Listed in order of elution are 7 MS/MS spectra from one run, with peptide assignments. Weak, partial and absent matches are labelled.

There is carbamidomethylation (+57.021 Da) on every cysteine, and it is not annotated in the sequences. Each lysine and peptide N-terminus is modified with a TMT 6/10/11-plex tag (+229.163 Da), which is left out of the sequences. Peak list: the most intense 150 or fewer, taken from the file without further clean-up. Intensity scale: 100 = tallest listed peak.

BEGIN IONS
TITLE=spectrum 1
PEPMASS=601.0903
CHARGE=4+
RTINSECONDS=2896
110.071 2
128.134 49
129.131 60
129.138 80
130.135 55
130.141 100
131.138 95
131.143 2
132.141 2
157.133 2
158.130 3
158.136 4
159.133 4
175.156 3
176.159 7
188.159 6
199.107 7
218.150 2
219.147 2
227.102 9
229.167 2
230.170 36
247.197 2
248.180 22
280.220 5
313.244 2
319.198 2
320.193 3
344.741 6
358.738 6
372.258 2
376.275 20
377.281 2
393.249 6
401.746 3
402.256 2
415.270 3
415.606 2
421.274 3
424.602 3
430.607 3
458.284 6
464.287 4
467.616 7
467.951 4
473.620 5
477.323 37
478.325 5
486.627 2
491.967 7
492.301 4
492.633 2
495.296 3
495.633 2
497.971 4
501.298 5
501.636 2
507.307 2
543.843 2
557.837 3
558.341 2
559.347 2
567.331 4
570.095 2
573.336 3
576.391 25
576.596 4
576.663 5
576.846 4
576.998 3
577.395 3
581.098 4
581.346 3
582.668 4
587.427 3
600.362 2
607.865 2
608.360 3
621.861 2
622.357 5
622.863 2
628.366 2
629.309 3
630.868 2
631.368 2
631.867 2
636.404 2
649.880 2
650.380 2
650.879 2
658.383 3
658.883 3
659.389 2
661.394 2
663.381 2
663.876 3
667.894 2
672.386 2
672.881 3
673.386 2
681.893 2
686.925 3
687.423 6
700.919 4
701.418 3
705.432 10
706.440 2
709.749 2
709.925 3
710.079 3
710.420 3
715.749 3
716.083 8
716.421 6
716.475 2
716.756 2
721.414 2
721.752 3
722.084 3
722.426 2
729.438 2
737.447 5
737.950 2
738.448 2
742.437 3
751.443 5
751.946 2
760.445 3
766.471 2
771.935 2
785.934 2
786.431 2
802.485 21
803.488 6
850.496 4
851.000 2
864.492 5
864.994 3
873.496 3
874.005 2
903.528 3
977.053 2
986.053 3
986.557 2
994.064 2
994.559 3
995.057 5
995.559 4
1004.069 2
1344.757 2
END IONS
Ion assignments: 376.28 [y_1 +K], 477.32 [y_2 +T], 576.39 [y_3 +V], 705.43 [y_4 +E], 802.49 [y_5 +P], 401.75 [y_5^2+], 903.53 [y_6 +T], 587.43 [b_1 +K], 716.48 [b_2 +E], 358.74 [b_2^2+], 687.42 [y_4-H2O], 393.25 [b_3-H3PO4^2+], 636.40 [b_5-H3PO4^2+], 700.92 [b_6-H3PO4^2+], 751.44 [b_7-H3PO4^2+], 864.49 [b_9-H3PO4^2+], 576.60 [prec-H3PO4^4+], 230.17 [intact tag], 128.13 [reporter ion], 129.13 [reporter ion], 129.14 [reporter ion], 130.14 [reporter ion], 130.14 [reporter ion], 131.14 [reporter ion], 131.14 [reporter ion], 132.14 [reporter ion 13C], 377.28 [y_1 13C], 478.33 [y_2 13C], 576.85 [prec-H3PO4^4+ 13C], 701.42 [b_6-H3PO4^2+ 13C], 706.44 [y_4 13C], 751.95 [b_7-H3PO4^2+ 13C], 803.49 [y_5 13C], 864.99 [b_9-H3PO4^2+ 13C]
Ranking:
- KES[Phospho]KEETPEVTK [probable]
- KESKEET[Phospho]PEVTK [outside chance]
Positional isomers that this scan does not fully resolve.
Elemental formula: C91[13C]16H182N19[15N]4O35P
From protein: Microtubule-associated protein 1B (MAP1B, P46821)
Taxon: Homo sapiens

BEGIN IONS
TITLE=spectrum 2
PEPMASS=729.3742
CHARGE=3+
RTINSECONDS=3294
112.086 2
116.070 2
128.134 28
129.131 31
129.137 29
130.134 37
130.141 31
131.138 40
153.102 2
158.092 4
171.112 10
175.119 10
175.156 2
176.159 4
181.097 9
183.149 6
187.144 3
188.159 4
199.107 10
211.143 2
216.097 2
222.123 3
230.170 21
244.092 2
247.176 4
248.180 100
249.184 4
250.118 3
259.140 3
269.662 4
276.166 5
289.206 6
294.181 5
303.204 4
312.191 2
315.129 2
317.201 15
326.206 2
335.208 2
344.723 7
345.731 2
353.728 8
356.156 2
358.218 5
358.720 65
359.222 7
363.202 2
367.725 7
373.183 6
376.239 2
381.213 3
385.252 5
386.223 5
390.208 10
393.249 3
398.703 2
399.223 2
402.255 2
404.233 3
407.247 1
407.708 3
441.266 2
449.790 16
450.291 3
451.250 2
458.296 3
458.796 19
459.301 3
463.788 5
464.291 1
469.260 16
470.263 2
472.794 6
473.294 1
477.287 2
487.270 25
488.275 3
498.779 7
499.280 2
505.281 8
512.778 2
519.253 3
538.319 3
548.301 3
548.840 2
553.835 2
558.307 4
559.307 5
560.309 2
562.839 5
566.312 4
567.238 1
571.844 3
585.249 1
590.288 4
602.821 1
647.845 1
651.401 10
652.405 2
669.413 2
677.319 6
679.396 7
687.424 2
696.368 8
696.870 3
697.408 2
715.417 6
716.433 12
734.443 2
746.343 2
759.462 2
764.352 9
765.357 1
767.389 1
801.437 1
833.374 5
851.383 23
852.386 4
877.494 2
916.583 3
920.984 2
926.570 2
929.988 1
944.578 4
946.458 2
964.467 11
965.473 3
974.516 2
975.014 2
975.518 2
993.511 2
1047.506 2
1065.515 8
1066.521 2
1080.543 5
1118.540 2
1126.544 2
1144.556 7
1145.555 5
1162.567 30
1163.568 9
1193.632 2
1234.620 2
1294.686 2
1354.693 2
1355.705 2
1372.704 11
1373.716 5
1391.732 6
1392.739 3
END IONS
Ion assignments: 175.12 [y_1 +R], 317.20 [b_1 +S], 404.23 [b_2 +S], 505.28 [b_3 +T], 715.42 [b_5 +IP], 158.09 [y_1-NH3], 386.22 [b_2-H2O], 487.27 [b_3-H2O], 697.41 [b_5-H2O], 289.21 [a_1], 376.24 [a_2], 477.29 [a_3], 687.42 [a_5], 112.09 [R-NH3 immonium], 230.17 [intact tag], 128.13 [reporter ion], 129.13 [reporter ion], 129.14 [reporter ion], 130.13 [reporter ion], 130.14 [reporter ion], 131.14 [reporter ion], 488.28 [b_3-H2O 13C]
Ranking:
- SSTIPRNSNIAQNY[Phospho]RR [uncertain]
- SSTIPRNS[Phospho]NIAQNYRR [outside chance]
- SST[Phospho]IPRNSNIAQNYRR [outside chance]
Positional isomers that this scan does not fully resolve.
From protein: Protein MTSS 2 (MTSS2, Q765P7)
Taxon: Homo sapiens

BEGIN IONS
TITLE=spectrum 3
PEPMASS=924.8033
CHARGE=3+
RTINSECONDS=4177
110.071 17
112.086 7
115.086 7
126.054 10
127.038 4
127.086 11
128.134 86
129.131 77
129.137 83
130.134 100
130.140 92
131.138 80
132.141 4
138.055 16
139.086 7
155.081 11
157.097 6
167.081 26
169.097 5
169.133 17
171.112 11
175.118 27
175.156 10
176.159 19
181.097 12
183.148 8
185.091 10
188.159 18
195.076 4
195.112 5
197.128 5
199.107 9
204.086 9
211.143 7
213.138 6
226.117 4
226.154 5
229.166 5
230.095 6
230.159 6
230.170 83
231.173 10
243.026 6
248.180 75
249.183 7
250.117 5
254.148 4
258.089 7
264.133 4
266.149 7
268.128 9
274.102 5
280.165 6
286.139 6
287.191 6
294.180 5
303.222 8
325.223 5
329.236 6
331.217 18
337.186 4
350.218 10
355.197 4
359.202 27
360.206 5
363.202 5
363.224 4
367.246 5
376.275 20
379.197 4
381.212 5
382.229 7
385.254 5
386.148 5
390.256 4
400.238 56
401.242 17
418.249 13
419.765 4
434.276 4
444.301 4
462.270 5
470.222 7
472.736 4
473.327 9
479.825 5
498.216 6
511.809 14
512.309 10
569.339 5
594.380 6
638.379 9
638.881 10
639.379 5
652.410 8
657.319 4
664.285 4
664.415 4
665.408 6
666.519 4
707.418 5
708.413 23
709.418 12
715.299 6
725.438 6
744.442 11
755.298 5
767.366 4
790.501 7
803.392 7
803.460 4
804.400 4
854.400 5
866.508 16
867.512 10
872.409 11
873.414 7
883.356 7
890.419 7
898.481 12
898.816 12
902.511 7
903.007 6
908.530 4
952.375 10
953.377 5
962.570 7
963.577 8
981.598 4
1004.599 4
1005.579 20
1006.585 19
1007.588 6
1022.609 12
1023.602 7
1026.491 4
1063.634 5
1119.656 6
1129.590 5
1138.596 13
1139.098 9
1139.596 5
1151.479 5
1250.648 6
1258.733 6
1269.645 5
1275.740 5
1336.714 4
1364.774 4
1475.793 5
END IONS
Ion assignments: 175.12 [y_1 +R], 359.20 [y_3 +PS], 725.44 [y_6 +PIR], 363.22 [y_6^2+], 419.77 [y_7^2+ +L], 1022.61 [y_9 +PS], 511.81 [y_9^2+], 1275.74 [y_12 +GPV], 638.38 [y_12^2+], 331.22 [b_1 +T], 498.22 [b_2 +S[Phospho]], 755.30 [b_4 +PC], 883.36 [b_5 +Q], 708.41 [y_6-NH3], 908.53 [y_8-NH3], 1004.60 [y_9-H2O], 1005.58 [y_9-NH3], 1258.73 [y_12-NH3], 1129.59 [y_21-NH3^2+], 400.24 [b_2-H3PO4], 657.32 [b_4-H3PO4], 872.41 [b_6-H3PO4], 952.38 [b_6-H2O], 1250.65 [b_22-H3PO4^2+], 303.22 [a_1], 470.22 [a_2], 254.15 [int(GPV)], 268.13 [int(SPT-H2O)], 274.10 [int(SEG)], 286.14 [int(SPT)], 294.18 [int(PVP)], 367.25 [int(PIR)], 381.21 [int(PVPS)], 386.15 [int(PCQ)], 664.42 [int(PSLPIR)], 112.09 [R-NH3 immonium], 230.17 [intact tag], 128.13 [reporter ion], 129.13 [reporter ion], 129.14 [reporter ion], 130.13 [reporter ion], 130.14 [reporter ion], 131.14 [reporter ion], 132.14 [reporter ion 13C], 231.17 [intact tag 13C], 360.21 [y_3 13C], 401.24 [b_2-H3PO4 13C], 512.31 [y_9^2+ 13C], 638.88 [y_12^2+ 13C], 639.38 [y_12^2+ 13C2], 709.42 [y_6-NH3 13C], 873.41 [b_6-H3PO4 13C], 953.38 [b_6-H2O 13C], 1006.59 [y_9-NH3 13C], 1007.59 [y_9-NH3 13C2]
Ranking:
- TS[Phospho]PCQSPTISEGPVPSLPIRPSR [probable]
Elemental formula: C113[13C]4H196N32[15N]O40PS
From protein: Synaptojanin-1 (SYNJ1, O43426)
Taxon: Homo sapiens

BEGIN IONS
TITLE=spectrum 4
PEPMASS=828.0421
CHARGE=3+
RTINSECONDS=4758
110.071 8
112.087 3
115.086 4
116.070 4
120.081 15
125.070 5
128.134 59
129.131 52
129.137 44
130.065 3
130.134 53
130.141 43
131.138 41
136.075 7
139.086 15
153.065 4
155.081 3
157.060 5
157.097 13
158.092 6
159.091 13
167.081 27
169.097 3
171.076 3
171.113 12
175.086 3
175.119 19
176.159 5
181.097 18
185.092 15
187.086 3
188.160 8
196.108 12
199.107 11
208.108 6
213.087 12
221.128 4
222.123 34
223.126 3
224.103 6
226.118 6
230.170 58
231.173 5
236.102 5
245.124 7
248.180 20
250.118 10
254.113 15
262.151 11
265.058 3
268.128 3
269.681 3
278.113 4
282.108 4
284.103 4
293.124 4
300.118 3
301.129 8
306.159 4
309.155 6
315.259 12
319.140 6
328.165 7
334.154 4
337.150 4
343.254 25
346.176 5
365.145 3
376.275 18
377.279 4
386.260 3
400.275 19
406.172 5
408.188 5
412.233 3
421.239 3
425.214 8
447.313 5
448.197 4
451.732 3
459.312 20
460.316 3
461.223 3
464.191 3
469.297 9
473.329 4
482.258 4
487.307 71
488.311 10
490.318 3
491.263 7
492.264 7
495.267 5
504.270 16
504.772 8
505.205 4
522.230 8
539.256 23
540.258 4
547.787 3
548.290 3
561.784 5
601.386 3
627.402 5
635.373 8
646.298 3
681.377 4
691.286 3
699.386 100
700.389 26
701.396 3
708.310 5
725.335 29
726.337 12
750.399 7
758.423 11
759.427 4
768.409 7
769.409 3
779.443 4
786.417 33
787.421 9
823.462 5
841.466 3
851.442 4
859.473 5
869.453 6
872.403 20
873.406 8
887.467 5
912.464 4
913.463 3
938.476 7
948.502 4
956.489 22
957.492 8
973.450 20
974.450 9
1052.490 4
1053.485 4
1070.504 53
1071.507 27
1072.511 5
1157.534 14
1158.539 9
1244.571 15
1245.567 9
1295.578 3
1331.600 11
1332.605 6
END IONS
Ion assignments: 175.12 [y_1 +R], 262.15 [y_2 +S], 425.21 [y_3 +Y], 539.26 [y_4 +N], 725.34 [y_5 +W], 872.40 [y_6 +F], 973.45 [y_7 +T], 1070.50 [y_8 +P], 1157.53 [y_9 +S], 1244.57 [y_10 +S], 1331.60 [y_11 +S], 343.25 [b_1 +L], 400.28 [b_2 +G], 487.31 [b_3 +S], 699.39 [b_5 +PD], 786.42 [b_6 +S], 887.47 [b_7 +T], 158.09 [y_1-NH3], 245.12 [y_2-NH3], 408.19 [y_3-NH3], 522.23 [y_4-NH3], 708.31 [y_5-NH3], 1052.49 [y_8-H2O], 1053.49 [y_8-NH3], 469.30 [b_3-H2O], 681.38 [b_5-H2O], 768.41 [b_6-H2O], 869.45 [b_7-H2O], 956.49 [b_8-H3PO4], 315.26 [a_1], 459.31 [a_3], 758.42 [a_6], 859.47 [a_7], 157.10 [int(SP-CO)], 167.08 [int(SP-H2O)], 171.11 [int(PT-CO)], 181.10 [int(PT-H2O)], 185.09 [int(SP)], 199.11 [int(PT)], 213.09 [int(PD)], 250.12 [int(NY-CO)], 265.06 [int(S[Phospho]P)], 278.11 [int(NY)], 282.11 [int(SPD-H2O)], 300.12 [int(SPD)], 301.13 [int(WN)], 306.16 [int(FW-CO)], 328.17 [int(PTF-H2O)], 334.15 [int(FW)], 346.18 [int(PTF)], 365.15 [int(NYS)], 448.20 [int(FWN)], 464.19 [int(WNY)], 646.30 [int(PTFWN)], 112.09 [R-NH3 immonium], 120.08 [F immonium], 136.08 [Y immonium], 159.09 [W immonium], 230.17 [intact tag], 128.13 [reporter ion], 129.13 [reporter ion], 129.14 [reporter ion], 130.13 [reporter ion], 130.14 [reporter ion], 131.14 [reporter ion], 231.17 [intact tag 13C], 460.32 [a_3 13C], 488.31 [b_3 13C], 540.26 [y_4 13C], 700.39 [b_5 13C], 701.40 [b_5 13C2], 726.34 [y_5 13C], 759.43 [a_6 13C], 769.41 [b_6-H2O 13C], 787.42 [b_6 13C], 873.41 [y_6 13C], 957.49 [b_8-H3PO4 13C], 974.45 [y_7 13C], 1071.51 [y_8 13C], 1072.51 [y_8 13C2], 1158.54 [y_9 13C], 1245.57 [y_10 13C], 1332.61 [y_11 13C]
Ranking:
- LGSPDSTS[Phospho]PSSSPTFWNYSR [probable]
Elemental formula: C103[13C]4H158N26[15N]O39P
From protein: Transmembrane protein 209 (TMEM209, Q96SK2)
Taxon: Homo sapiens

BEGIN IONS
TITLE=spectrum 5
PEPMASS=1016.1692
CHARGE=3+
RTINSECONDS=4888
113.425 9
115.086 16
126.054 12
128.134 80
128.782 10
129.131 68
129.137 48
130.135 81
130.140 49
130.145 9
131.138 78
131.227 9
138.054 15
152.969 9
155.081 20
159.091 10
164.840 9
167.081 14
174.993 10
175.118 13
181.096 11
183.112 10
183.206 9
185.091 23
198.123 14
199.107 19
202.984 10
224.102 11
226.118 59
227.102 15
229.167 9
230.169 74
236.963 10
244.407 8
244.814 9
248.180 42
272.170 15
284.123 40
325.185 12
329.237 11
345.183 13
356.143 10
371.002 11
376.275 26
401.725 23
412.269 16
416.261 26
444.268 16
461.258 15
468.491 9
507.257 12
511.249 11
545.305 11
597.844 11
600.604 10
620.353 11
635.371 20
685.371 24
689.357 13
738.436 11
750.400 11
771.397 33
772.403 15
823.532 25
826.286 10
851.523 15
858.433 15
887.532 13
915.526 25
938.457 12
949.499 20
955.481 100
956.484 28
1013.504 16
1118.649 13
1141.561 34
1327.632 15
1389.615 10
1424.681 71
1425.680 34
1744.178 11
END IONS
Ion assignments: 175.12 [y_1 +R], 416.26 [y_4 +LGA], 545.31 [y_5 +E], 771.40 [y_7 +PE], 858.43 [y_8 +S], 955.48 [y_9 +P], 1141.56 [y_10 +W], 1327.63 [y_12 +GE], 1424.68 [y_13 +P], 1013.50 [b_6], 507.26 [b_6^2+], 938.46 [y_9-NH3], 689.36 [b_4-H3PO4], 345.18 [b_4-H3PO4^2+], 401.73 [b_5-H3PO4^2+], 915.53 [b_6-H3PO4], 284.12 [int(PGE)], 325.19 [int(PQV)], 356.14 [int(PEE)], 511.25 [int(PTSPQ)], 159.09 [W immonium], 230.17 [intact tag], 128.13 [reporter ion], 129.13 [reporter ion], 129.14 [reporter ion], 130.14 [reporter ion], 130.14 [reporter ion], 130.15 [reporter ion], 131.14 [reporter ion], 772.40 [y_7 13C], 956.48 [y_9 13C], 1425.68 [y_13 13C]
Ranking:
- RSM[Oxidation]S[Phospho]LIPTSPQVPGEWPSPEELGAR [favoured]
- RS[Phospho]M[Oxidation]SLIPTSPQVPGEWPSPEELGAR [outside chance]
Positional isomers that this scan does not fully resolve.
From protein: Protein Smaug homolog 2 (SAMD4B, Q5PRF9)
Taxon: Homo sapiens

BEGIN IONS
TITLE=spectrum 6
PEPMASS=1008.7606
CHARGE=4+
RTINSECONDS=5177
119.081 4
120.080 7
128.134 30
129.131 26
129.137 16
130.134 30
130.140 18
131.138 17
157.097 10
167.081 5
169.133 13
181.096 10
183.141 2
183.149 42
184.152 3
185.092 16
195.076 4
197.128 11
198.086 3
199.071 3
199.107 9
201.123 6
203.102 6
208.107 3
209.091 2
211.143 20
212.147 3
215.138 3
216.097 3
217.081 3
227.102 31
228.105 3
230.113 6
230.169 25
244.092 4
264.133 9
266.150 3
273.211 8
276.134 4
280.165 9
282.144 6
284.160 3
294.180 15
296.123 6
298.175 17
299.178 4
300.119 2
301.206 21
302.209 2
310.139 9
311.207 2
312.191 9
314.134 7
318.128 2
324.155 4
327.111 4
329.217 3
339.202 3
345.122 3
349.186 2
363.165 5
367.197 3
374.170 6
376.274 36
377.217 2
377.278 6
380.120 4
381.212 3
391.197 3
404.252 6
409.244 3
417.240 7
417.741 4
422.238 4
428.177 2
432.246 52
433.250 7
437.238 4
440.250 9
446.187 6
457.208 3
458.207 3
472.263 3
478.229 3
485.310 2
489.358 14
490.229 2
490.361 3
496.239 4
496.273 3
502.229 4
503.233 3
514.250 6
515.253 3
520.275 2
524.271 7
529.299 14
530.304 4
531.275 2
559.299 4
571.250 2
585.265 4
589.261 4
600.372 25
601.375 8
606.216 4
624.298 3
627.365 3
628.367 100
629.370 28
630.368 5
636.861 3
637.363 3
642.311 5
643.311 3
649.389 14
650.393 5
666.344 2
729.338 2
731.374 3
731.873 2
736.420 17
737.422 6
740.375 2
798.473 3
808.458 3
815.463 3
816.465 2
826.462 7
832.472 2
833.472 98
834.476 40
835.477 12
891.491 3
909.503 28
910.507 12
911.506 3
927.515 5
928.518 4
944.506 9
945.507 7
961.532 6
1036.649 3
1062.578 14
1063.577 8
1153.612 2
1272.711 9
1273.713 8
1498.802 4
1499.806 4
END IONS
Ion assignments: 376.27 [y_1 +K], 489.36 [y_2 +I], 649.39 [y_3 +C], 736.42 [y_4 +S], 833.47 [y_5 +P], 417.24 [y_5^2+], 961.53 [y_6 +Q], 1062.58 [y_7 +T], 1272.71 [y_9 +PI], 636.86 [y_9^2+], 1498.80 [y_11 +PE], 301.21 [b_1 +A], 432.25 [b_2 +M], 529.30 [b_3 +P], 628.37 [b_4 +V], 826.46 [b_6 +PT], 927.52 [b_7 +T], 1153.61 [b_9 +PE], 815.46 [y_5-H2O], 944.51 [y_6-NH3], 472.26 [y_6-H2O^2+], 808.46 [b_6-H2O], 909.50 [b_7-H2O], 273.21 [a_1], 404.25 [a_2], 600.37 [a_4], 798.47 [a_6], 157.10 [int(SP-CO)], 167.08 [int(SP-H2O)], 169.13 [int(PV-CO)], 181.10 [int(PT-H2O)], 183.15 [int(PI-CO)], 185.09 [int(SP)], 197.13 [int(PV)], 199.07 [int(TD-H2O)], 199.11 [int(PT)], 201.12 [int(VT)], 203.10 [int(TT)], 209.09 [int(PE-H2O)], 211.14 [int(PI)], 215.14 [int(IT)], 216.10 [int(DQ-CO)], 217.08 [int(TD)], 227.10 [int(PE)], 230.11 [int(TQ)], 244.09 [int(DQ)], 276.13 [int(FQ)], 280.17 [int(VPT-H2O)], 294.18 [int(PVP)], 296.12 [int(SPE-H2O)], 298.18 [int(VPT)], 300.12 [int(TTD-H2O)], 312.19 [int(PIT)], 314.13 [int(SPE)], 318.13 [int(TTD)], 324.16 [int(PEP)], 327.11 [int(PSC-H2O)], 339.20 [int(QPI)], 345.12 [int(PSC)], 374.17 [int(PEF)], 437.24 [int(PEPI)], 440.25 [int(PITQ)], 446.19 [int(TTDQ)], 458.21 [int(PSCI)], 496.27 [int(PVPTT)], 502.23 [int(PEFQ)], 514.25 [int(PVTTD)], 524.27 [int(PISPE)], 642.31 [int(PVTTDQ)], 666.34 [int(PEPITQ)], 120.08 [F immonium], 230.17 [intact tag], 128.13 [reporter ion], 129.13 [reporter ion], 129.14 [reporter ion], 130.13 [reporter ion], 130.14 [reporter ion], 131.14 [reporter ion], 184.15 [int(PI-CO) 13C], 212.15 [int(PI) 13C], 228.11 [int(PE) 13C], 299.18 [int(VPT) 13C], 302.21 [b_1 13C], 377.28 [y_1 13C], 417.74 [y_5^2+ 13C], 433.25 [b_2 13C], 490.36 [y_2 13C], 503.23 [int(PEFQ) 13C], 515.25 [int(PVTTD) 13C], 530.30 [b_3 13C], 601.38 [a_4 13C], 629.37 [b_4 13C], 630.37 [b_4 13C2], 637.36 [y_9^2+ 13C], 643.31 [int(PVTTDQ) 13C], 650.39 [y_3 13C], 737.42 [y_4 13C], 816.47 [y_5-H2O 13C], 834.48 [y_5 13C], 835.48 [y_5 13C2], 910.51 [b_7-H2O 13C], 911.51 [b_7-H2O 13C2], 928.52 [b_7 13C], 945.51 [y_6-NH3 13C], 1063.58 [y_7 13C], 1273.71 [y_9 13C], 1499.81 [y_11 13C]
Ranking:
- AMPVPTTPEFQS[Phospho]PVTTDQPISPEPITQPSCIK [uncertain]
- AMPVPTTPEFQSPVTTDQPIS[Phospho]PEPITQPSCIK [outside chance]
- AMPVPTTPEFQSPVT[Phospho]TDQPISPEPITQPSCIK [outside chance]
- AMPVPTTPEFQSPVTT[Phospho]DQPISPEPITQPSCIK [outside chance]
Positional isomers that this scan does not fully resolve.
From protein: Mediator of DNA damage checkpoint protein 1 (MDC1, Q14676)
Taxon: Homo sapiens

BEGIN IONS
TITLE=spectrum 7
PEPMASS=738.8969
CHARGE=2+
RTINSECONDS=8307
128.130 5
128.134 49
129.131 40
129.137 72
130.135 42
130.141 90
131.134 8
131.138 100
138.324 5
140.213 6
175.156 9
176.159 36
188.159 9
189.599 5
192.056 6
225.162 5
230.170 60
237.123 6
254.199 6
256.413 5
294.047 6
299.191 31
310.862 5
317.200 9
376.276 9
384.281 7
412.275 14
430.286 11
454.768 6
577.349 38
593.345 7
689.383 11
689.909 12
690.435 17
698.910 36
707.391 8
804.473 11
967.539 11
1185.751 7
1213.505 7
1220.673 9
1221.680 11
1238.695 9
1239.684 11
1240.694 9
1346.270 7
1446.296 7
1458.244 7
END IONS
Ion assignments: 376.28 [y_1 +K], 577.35 [y_4 +GGS], 690.44 [y_5 +L], 804.47 [y_6 +N], 967.54 [y_7 +Y], 412.28 [b_2-H3PO4], 689.38 [b_4-H3PO4], 689.91 [prec-H3PO4^2+], 230.17 [intact tag], 128.13 [reporter ion], 128.13 [reporter ion], 129.13 [reporter ion], 129.14 [reporter ion], 130.14 [reporter ion], 130.14 [reporter ion], 131.13 [reporter ion], 131.14 [reporter ion]
Ranking:
- S[Phospho]LYNLGGSK [secure]
Elemental formula: C57[13C]8H108N13[15N]2O21P
From protein: Keratin, type II cytoskeletal 5 (KRT5, P13647)
Taxon: Homo sapiens

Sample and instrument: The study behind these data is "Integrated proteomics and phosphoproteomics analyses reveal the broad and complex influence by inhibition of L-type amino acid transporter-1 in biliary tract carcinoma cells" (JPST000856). The sample comes from Homo sapiens. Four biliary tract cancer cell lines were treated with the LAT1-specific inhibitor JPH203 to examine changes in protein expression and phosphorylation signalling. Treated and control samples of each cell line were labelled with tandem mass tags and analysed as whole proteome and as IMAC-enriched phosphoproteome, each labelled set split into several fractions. Recorded for this sample: strain: KKU-213; material: biliary tract cancer cells; extract: IMAC phosphopeptide enrichment. The digesting enzyme was trypsin. The experiment used Q Exactive as its mass spectrometer.